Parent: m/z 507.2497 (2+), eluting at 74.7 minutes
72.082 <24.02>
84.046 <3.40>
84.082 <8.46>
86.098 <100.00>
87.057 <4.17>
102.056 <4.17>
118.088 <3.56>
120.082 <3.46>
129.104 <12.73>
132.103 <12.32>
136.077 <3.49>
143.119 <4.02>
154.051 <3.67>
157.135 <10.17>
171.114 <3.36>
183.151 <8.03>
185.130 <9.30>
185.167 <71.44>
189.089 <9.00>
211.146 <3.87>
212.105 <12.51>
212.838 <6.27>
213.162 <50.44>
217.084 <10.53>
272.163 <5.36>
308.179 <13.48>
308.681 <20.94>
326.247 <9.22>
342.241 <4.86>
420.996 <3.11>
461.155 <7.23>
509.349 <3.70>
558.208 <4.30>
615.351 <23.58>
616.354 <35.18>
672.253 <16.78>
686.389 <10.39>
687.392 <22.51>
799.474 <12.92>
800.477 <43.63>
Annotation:
| m/z | ion |
|---|---|
| 132.103 | y1+ |
| 342.241 | y3+ |
| 217.084 | b2+ |
| 461.155 | b4+ |
| 558.208 | b5+ |
| 672.253 | b6+ |
| 189.089 | a2+ |
| 84.046 | imm(E-H2O) |
| 86.098 | imm(L/I) |
| 87.057 | imm(N) |
| 102.056 | imm(E) |
Candidate sequences:
- SEEDPNPLL (confidence 80%)
- TDYYEPLL (confidence 15%)

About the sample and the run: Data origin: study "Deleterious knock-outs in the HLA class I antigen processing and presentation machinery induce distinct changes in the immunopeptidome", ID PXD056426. Taxon: Homo sapiens. The peptides were not produced by a protease digestion step. These are HCD spectra acquired on Q Exactive HF.